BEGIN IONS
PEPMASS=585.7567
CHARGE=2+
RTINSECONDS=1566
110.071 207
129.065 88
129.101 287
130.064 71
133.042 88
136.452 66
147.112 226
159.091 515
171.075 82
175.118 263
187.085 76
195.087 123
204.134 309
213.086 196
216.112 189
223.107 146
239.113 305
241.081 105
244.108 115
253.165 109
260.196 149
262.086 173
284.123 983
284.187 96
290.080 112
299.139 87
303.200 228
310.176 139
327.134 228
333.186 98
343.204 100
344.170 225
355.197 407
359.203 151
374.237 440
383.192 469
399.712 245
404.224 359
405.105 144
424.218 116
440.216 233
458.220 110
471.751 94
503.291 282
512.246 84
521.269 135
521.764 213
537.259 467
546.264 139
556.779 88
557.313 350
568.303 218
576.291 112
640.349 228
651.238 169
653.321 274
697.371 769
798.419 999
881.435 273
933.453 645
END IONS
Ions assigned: 129.101 (y1-H2O) | 133.042 (a1) | 147.112 (y1) | 262.086 (a2) | 290.080 (b2) | 310.176 (y2) | 405.105 (b3) | 424.218 (y3) | 653.321 (y5) | 881.435 (y7)
Proposed sequence: C[Carbamidomethyl]EDITQNYK 0.90
Modifications: carbamidomethylation on C1
Molecular formula: C48H75N13O19S
Calculated mass: 1169.5023 Da
Mass error: -2.9 ppm
Explained intensity: 13%
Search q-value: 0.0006
Source protein: Protein 4.2 (EPB42, P16452)
Protein's organism: Homo sapiens
Residues whose order the peaks leave open: C1-E2, T5-Q6

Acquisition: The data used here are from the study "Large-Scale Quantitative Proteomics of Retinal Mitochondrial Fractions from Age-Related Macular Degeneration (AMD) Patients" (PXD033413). Sample from Homo sapiens. Conditions of this sample: material: retinal pigment epithelium, organelle-enriched fraction; clinical group: early AMD (Minnesota Grading System stage 2). Proteolytic enzyme: trypsin. MS/MS acquired on Orbitrap Fusion Lumos.